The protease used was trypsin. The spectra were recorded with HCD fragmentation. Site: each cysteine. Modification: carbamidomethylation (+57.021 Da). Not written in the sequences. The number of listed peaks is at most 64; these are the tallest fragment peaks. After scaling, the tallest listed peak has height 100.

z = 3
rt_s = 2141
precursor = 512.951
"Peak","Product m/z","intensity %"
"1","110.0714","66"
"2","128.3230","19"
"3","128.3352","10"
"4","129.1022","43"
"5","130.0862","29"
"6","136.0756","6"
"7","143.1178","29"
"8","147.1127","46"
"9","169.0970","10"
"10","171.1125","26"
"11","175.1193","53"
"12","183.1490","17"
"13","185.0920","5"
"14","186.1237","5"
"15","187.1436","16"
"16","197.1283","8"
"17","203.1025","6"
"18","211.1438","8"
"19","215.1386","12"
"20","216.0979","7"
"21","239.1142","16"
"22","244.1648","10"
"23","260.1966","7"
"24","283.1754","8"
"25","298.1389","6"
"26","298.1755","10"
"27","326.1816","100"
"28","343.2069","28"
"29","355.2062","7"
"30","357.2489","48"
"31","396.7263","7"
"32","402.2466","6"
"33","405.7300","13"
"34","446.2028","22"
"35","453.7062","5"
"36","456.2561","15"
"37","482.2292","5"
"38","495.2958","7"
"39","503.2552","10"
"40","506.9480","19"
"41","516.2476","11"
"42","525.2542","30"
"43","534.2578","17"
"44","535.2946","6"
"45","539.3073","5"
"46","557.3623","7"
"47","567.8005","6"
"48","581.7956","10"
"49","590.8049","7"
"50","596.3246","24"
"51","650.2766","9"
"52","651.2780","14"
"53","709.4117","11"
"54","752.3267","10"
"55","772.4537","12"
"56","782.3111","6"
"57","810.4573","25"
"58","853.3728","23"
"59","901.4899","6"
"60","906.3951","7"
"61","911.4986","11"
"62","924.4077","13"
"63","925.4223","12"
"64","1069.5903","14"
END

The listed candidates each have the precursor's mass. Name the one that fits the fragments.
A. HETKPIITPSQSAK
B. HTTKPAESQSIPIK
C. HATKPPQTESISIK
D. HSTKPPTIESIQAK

B (HTTKPAESQSIPIK).

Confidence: confident, 99%
Interpreted peaks:
H immonium: 110.0714
y1-H2O: 129.1022
y1-NH3: 130.0862
y1: 147.1127
b2: 239.1142
y2: 260.1966
internal-PAE: 298.1389
internal-SIP: 298.1755
y3: 357.2489
b9-NH3^2+: 482.2292
prec-H2O^3+: 506.9480
b10-H2O^2+: 525.2542
b10^2+: 534.2578
y10^2+: 535.2946
y5: 557.3623
b11-H2O^2+: 581.7956
b11^2+: 590.8049
y7: 772.4537
y8: 901.4899
y10: 1069.5903